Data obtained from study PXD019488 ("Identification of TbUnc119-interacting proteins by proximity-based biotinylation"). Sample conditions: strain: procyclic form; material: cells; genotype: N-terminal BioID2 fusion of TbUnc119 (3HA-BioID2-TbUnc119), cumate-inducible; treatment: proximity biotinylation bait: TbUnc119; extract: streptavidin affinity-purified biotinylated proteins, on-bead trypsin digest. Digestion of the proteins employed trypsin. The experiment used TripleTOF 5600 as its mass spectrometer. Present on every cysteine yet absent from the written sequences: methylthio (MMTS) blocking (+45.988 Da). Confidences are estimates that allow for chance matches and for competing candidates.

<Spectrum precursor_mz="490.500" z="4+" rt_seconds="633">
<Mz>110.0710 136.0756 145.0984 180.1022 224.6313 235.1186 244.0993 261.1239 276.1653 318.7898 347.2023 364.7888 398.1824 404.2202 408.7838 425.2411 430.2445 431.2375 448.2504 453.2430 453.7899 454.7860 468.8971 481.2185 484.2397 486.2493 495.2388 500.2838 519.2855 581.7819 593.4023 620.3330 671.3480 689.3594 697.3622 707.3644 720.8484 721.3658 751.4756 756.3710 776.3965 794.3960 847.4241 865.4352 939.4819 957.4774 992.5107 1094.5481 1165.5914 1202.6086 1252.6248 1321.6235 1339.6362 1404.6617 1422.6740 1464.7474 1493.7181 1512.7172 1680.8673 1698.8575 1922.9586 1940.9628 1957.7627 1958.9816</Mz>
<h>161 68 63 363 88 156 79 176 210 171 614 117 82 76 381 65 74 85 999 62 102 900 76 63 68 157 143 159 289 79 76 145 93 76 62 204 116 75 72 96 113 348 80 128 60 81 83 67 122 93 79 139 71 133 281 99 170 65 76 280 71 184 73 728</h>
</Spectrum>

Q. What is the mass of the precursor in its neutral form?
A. Evaluating 4 × (m/z − 1.00728) gives 1957.971 Da.

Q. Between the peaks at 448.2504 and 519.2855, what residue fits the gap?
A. The observed gap, 71.0351, agrees with the residue mass of alanine (A), 71.0371.

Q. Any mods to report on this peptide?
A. Yes. Reportable: oxidation on M2.

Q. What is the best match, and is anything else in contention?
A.
- LM(ox)PHYVVTHASSTATATR (99%)

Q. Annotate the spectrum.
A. 448.25 [y4] | 1958.98 [prec] | 347.20 [y3] | 794.40 [y8] | 519.29 [y5] | 1422.67 [b13-H2O] | 1698.86 [y16] | 276.17 [y2] | 707.36 [y7] | 261.12 [b2] | 1493.72 [b14-H2O] | 110.07 [imm H] | 486.25 [prec-NH3⁴⁺] | 235.12 [internal PH] | 620.33 [y6] | 495.24 [b4] | 1321.62 [b12-H2O] | 865.44 [y9] | 1165.59 [b10] | 720.85 [b13²⁺] | 776.40 [y8-H2O] | 1464.75 [y14] | 756.37 [b14²⁺] | 1202.61 [y12] | 224.63 [y4²⁺] | 431.24 [b4-CH4SO] | 398.18 [internal PHY] | 957.48 [b8] | 847.42 [y9-H2O] | 1252.62 [b11] | 689.36 [y7-H2O] | 1680.87 [y16-H2O] | 430.24 [y4-H2O] | 1339.64 [b12] | 136.08 [imm Y] | 1094.55 [b9] | 697.36 [internal PHYVVT] | 939.48 [b8-H2O]

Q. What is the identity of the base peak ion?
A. Peak m/z 448.2504 -> y4: the last 4 residues (TATR), charge 1+.

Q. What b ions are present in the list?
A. b2, b4, b8, b9, b10, b11, b12, b13 and b14.